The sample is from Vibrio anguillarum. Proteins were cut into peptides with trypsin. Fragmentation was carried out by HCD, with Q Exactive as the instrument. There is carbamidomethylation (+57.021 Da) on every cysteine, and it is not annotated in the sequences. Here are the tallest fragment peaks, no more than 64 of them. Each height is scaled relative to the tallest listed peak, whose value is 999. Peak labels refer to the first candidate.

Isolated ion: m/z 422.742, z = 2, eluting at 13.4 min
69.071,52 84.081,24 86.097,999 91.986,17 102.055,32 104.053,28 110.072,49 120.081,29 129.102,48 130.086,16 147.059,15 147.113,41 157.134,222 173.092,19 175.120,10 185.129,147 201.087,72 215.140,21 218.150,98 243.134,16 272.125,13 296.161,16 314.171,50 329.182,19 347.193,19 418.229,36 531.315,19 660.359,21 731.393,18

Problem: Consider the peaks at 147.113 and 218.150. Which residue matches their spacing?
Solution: The interval measures 71.037 and matches alanine (A), residue mass 71.037.

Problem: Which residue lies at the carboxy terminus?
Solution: Lysine, symbol K.

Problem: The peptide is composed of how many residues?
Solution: Number of residues: 8.

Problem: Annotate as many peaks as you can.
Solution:
- y1 +K, 147.113
- y2 +A, 218.150
- y3 +E, 347.193
- y4 +A, 418.229
- y5 +L, 531.315
- y6 +E, 660.359
- y7 +A, 731.393
- b2 +IA, 185.129
- b3 +E, 314.171
- y1-H2O, 129.102
- y1-NH3, 130.086
- y3-H2O, 329.182
- b3-H2O, 296.161
- a2, 157.134
- internal AE-CO, 173.092
- internal AE, 201.087
- internal EL-CO, 215.140
- internal EL, 243.134
- internal AEA, 272.125
- imm. K-NH3, 84.081
- imm. L/I, 86.097
- imm. E, 102.055

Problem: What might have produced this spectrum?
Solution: IAELAEAK - very strong, 99%

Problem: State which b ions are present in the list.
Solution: b2 and b3.